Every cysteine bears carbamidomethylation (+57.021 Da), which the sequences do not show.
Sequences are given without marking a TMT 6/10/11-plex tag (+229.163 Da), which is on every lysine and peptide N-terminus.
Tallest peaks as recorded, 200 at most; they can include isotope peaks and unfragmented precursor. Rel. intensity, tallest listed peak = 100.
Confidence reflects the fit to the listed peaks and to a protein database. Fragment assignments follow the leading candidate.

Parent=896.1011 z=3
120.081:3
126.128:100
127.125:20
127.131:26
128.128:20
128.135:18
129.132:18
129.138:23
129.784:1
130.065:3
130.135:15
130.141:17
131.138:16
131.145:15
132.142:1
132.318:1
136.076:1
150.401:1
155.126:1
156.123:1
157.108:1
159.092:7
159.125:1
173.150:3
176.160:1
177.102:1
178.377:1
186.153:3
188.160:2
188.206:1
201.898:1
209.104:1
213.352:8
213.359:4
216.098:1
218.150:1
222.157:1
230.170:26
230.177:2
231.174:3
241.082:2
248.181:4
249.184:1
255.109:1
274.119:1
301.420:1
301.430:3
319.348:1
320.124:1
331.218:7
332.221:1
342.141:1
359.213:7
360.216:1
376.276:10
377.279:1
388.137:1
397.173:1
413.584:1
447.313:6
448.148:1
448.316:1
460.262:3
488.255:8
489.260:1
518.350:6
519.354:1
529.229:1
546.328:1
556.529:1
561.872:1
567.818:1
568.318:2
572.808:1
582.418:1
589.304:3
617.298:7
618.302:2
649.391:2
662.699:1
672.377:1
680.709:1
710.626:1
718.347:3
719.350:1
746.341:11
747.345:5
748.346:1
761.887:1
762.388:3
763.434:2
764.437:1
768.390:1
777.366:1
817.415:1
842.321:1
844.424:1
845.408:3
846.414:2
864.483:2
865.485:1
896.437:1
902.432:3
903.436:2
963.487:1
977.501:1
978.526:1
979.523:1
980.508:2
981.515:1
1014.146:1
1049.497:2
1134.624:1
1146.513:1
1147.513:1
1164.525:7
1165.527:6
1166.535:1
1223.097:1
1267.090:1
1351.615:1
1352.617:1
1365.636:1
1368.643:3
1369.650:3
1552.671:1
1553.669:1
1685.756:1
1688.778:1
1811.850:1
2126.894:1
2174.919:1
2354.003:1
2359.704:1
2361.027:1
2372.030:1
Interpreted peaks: [(120.081, "immonium F"), (126.128, "reporter"), (127.125, "reporter"), (127.131, "reporter"), (128.128, "reporter"), (128.135, "reporter"), (129.132, "reporter"), (129.138, "reporter"), (130.135, "reporter"), (130.141, "reporter"), (131.138, "reporter"), (131.145, "reporter"), (132.142, "reporter isotope"), (159.092, "immonium W"), (216.098, "NT internal"), (230.170, "tag ion"), (231.174, "tag ion isotope"), (274.119, "WS internal"), (320.124, "GFD internal"), (331.218, "a1"), (332.221, "a1 isotope"), (359.213, "b1"), (360.216, "b1 isotope"), (376.276, "y1"), (377.279, "y1 isotope"), (388.137, "EEE internal"), (447.313, "y2"), (448.316, "y2 isotope"), (460.262, "a2"), (488.255, "b2"), (489.260, "b2 isotope"), (518.350, "y3"), (519.354, "y3 isotope"), (567.818, "y8^2"), (589.304, "a3"), (617.298, "b3"), (618.302, "b3 isotope"), (649.391, "y4"), (718.347, "a4"), (719.350, "a4 isotope"), (746.341, "b4"), (747.345, "b4 isotope"), (748.346, "b4 2nd isotope"), (761.887, "y11^2"), (763.434, "y5"), (764.437, "y5 isotope"), (817.415, "a5"), (845.408, "b5"), (846.414, "b5 isotope"), (864.483, "y6"), (865.485, "y6 isotope"), (902.432, "b6"), (903.436, "b6 isotope"), (978.526, "y7"), (979.523, "y7 isotope"), (1049.497, "b7"), (1134.624, "y8"), (1146.513, "b8-H2O"), (1147.513, "b8-H2O isotope"), (1164.525, "b8"), (1165.527, "b8 isotope"), (1166.535, "b8 2nd isotope"), (1552.671, "b11"), (1553.669, "b11 isotope")]
What it could be: {"EEEEVGFDWSDRNTNMAAK": "99%"}
Protein: Plectin (Plec, Q9QXS1); Residues: 781-799; Observed mass: 2685.281 Da; Stretches of unproven order: W9-D11

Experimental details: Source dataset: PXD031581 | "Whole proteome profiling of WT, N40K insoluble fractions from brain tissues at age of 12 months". Organism(s): Mus musculus. Proteins were cut into peptides with trypsin. MS2 spectra: HCD, acquired on Q Exactive HF.